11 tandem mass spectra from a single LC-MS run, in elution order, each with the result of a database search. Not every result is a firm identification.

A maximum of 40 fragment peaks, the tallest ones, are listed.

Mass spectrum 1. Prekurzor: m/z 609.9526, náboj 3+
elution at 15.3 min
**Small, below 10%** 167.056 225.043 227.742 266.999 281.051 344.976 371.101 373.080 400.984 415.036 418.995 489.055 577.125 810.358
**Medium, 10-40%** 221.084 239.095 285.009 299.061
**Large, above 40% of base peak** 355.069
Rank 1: RQSSGSTTNVASTSSDSR
Match confidence: 0.60
Identified fragments: 810.358 y8+

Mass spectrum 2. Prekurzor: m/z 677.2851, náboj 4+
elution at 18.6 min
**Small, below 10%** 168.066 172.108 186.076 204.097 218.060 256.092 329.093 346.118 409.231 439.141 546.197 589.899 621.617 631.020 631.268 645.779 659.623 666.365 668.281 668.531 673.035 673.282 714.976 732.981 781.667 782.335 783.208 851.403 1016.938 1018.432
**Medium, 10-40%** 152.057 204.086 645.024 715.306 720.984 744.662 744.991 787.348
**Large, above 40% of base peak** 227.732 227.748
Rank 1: [+42.0106]-SGC[+57.0215]QAQGDC[+57.0215]C[+57.0215]SRPYGAQDKEHPR
Match confidence: 0.90
Modifications: acetylation on the N-terminus, carbamidomethylation on C3, carbamidomethylation on C9 and carbamidomethylation on C10
Chemical formula: C106H164N38O40S3
Matched intensity: 27%
Bond coverage: 7 of 22
Identified fragments: 409.231 y3+, 666.365 y5+, 1016.938 y17++, 720.984 y18+++, 744.662 y19+++, 787.348 y20+++, 645.024 y22++++, 546.197 b5+, 329.093 b3-H2O+, 673.035 precursor-NH3++++, 673.282 precursor-NH3++++ isotope, 744.991 y19+++ isotope

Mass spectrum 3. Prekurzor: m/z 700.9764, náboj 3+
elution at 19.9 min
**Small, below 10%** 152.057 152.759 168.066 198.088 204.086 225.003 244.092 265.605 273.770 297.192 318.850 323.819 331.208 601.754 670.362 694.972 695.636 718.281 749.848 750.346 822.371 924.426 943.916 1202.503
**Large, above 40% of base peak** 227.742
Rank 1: QSGADGSPAKPDC[+57.0215]C[+57.0215]GAPNGVR
Match confidence: 0.60
Identified fragments: 331.208 y3+, 670.362 y7+, 1202.503 y11+, 601.754 y11++, 749.848 y14++, 198.088 b2-H2O+, 694.972 precursor-H2O+++, 750.346 y14++ isotope

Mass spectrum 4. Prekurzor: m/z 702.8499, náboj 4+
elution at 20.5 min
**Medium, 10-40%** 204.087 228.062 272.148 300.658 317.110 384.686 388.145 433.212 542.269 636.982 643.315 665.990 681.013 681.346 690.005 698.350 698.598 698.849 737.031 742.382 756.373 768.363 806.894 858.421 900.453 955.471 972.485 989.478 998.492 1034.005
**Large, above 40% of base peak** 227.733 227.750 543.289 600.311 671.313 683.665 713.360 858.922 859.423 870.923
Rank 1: QRQEEPPPGPQRPDQPASAAAGPGNQK
Match confidence: 0.90
Modifications: none
Chemical formula: C117H186N40O41
Matched intensity: 57%
Bond coverage: 11 of 26
Identified fragments: 543.289 y5+, 272.148 y5++, 600.311 y6+, 300.658 y6++, 742.382 y8+, 900.453 y10+, 972.485 y20++, 681.013 y21+++, 756.373 y23+++, 542.269 b4+, 671.313 b5+, 768.363 b6+, 384.686 b6++, 433.212 b7++, 806.894 b14++, 870.923 b15++, 636.982 b17+++, 998.492 b18++, 665.990 b18+++, 1034.005 b19++, 737.031 b21+++, 989.478 b18-H2O++, 643.315 a5+, 698.350 precursor-H2O++++, 698.598 precursor-NH3++++, 681.346 y21+++ isotope, 698.849 precursor-NH3++++ isotope

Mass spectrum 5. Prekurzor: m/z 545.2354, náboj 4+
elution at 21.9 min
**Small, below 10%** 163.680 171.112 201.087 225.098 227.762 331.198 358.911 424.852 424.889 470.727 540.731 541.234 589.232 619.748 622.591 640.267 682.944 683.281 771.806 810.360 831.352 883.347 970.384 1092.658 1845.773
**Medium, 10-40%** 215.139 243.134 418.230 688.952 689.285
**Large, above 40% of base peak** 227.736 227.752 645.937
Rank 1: LEAVSHTSDMHC[+57.0215]GYGDSPSK
Match confidence: 0.90
Modifications: carbamidomethylation on C12
Chemical formula: C89H136N26O34S2
Matched intensity: 44%
Bond coverage: 8 of 19
Identified fragments: 331.198 y3+, 418.230 y4+, 810.360 y8+, 970.384 y9+, 619.748 y11++, 883.347 y16++, 589.232 y16+++, 645.937 y18+++, 688.952 y19+++, 243.134 b2+, 470.727 b9++, 215.139 a2+, 540.731 precursor-H2O++++, 689.285 y19+++ isotope

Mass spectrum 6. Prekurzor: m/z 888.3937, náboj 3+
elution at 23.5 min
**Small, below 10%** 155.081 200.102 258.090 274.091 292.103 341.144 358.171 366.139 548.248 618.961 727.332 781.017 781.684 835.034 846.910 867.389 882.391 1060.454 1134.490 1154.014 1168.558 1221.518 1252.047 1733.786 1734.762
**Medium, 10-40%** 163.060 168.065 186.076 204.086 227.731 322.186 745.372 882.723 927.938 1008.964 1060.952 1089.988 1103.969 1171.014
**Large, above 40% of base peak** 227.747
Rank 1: QASAVSPC[+57.0215]EPGTSGLSTSSSSHPSC[+57.0215]GK
Match confidence: 0.90
Modifications: carbamidomethylation on C8 and carbamidomethylation on C25
Chemical formula: C105H171N33O44S2
Matched intensity: 19%
Bond coverage: 8 of 26
Identified fragments: 548.248 y5+, 1134.490 y11+, 1221.518 y12+, 1733.786 y18+, 867.389 y18++, 1060.454 y21++, 1103.969 y22++, 200.102 b2+, 358.171 b4+, 341.144 b4-NH3+, 882.391 precursor-H2O+++, 882.723 precursor-NH3+++, 1060.952 y21++ isotope

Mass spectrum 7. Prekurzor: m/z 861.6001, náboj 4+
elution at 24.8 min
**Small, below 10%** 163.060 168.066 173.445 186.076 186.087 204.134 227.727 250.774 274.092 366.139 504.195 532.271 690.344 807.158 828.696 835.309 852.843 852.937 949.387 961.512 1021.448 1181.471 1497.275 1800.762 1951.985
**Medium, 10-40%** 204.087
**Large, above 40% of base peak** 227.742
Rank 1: EGGGDSSASSPTEEEQEQGEISAC[+57.0215]SDEGTAQEGK
Match confidence: 0.60
Identified fragments: 204.134 y2+, 532.271 y5+, 690.344 y7+, 1021.448 y10+, 1181.471 y11+, 835.309 b10+

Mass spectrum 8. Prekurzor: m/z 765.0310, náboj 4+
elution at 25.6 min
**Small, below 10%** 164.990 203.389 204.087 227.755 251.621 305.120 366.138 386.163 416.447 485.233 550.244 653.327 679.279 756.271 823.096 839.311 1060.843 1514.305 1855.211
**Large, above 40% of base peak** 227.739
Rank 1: VNDGVC[+57.0215]DC[+57.0215]C[+57.0215]DGTDEYNSGTVC[+57.0215]ENTC[+57.0215]R
Match confidence: 0.60
Identified fragments: 550.244 y4+, 679.279 y5+, 839.311 y6+, 386.163 b4+, 485.233 b5+

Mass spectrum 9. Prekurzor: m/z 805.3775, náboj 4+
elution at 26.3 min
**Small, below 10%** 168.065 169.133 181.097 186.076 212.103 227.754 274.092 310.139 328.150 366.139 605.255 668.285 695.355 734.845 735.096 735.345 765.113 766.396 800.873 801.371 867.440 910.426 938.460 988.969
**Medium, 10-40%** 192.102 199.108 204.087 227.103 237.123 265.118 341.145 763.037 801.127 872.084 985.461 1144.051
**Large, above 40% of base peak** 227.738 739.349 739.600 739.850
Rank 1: YTPENPTEPVNTSAGHYGVEHATAATTSSTK
Match confidence: 0.90
Modifications: none
Chemical formula: C137H208N38O52
Matched intensity: 64%
Bond coverage: 7 of 30
Identified fragments: 695.355 y7+, 766.396 y8+, 867.440 y9+, 988.969 y20++, 1144.051 y23++, 763.037 y23+++, 872.084 y26+++, 985.461 y29+++, 739.349 y29++++, 265.118 b2+, 605.255 b5+, 237.123 a2+, 800.873 precursor-H2O++++, 801.127 precursor-NH3++++, 310.139 internal-TPE-H2O, 328.150 internal-TPE, 341.145 internal-PEN, 668.285 internal-PENPTE, 739.600 y29++++ isotope, 739.850 y29++++ 2nd isotope

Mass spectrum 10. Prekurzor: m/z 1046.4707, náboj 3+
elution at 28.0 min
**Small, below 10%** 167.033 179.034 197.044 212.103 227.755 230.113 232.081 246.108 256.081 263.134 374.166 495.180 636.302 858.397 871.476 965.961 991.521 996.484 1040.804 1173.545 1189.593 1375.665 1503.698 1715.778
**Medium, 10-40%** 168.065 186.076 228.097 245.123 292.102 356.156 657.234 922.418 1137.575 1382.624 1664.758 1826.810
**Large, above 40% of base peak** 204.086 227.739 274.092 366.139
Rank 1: SGTQPSSC[+57.0215]SSEVSKPDGAGEGPAQSLTEQMK
Match confidence: 0.90
Modifications: carbamidomethylation on C8
Chemical formula: C125H205N37O53S2
Matched intensity: 18%
Bond coverage: 8 of 30
Identified fragments: 636.302 y5+, 1189.593 y11+, 1375.665 y13+, 1503.698 y15+, 1715.778 y17+, 858.397 y17++, 965.961 y19++, 1382.624 y27++, 246.108 b3+, 374.166 b4+, 228.097 b3-H2O+, 356.156 b4-H2O+, 1040.804 precursor-NH3+++

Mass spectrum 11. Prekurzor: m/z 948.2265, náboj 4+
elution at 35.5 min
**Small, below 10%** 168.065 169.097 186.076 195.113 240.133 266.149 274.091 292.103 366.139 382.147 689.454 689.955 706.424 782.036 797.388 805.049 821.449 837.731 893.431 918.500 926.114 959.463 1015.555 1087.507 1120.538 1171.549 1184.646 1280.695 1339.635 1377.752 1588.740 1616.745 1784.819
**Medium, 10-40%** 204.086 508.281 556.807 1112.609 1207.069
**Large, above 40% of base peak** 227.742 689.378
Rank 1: GGGGGGGTKPAPPEPDYRPPAPC[+57.0215]PAAPPAPPPDILAAYR
Match confidence: 0.90
Modifications: carbamidomethylation on C23
Chemical formula: C170H257N47O50S
Matched intensity: 57%
Bond coverage: 11 of 38
Identified fragments: 706.424 y6+, 821.449 y7+, 918.500 y8+, 1015.555 y9+, 508.281 y9++, 1112.609 y10+, 556.807 y10++, 1280.695 y12+, 1377.752 y13+, 689.378 y13++, 797.388 b11+, 1120.538 b14+, 1087.507 b23++, 1171.549 b25++, 1207.069 b26++, 805.049 b26+++, 1339.635 b29++, 893.431 b29+++, 382.147 b7-H2O+, 169.097 internal-PA, 195.113 internal-PP, 240.133 internal-PAA, 266.149 internal-PAP

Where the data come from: Proteins digested either in solution (ISD) or by protein aggregation capture (PAC); optional plasma pretreatments coded SMSC and RPR; LC-MS/MS proteomics. Proteolytic enzyme: trypsin. Tandem mass spectra were obtained by HCD.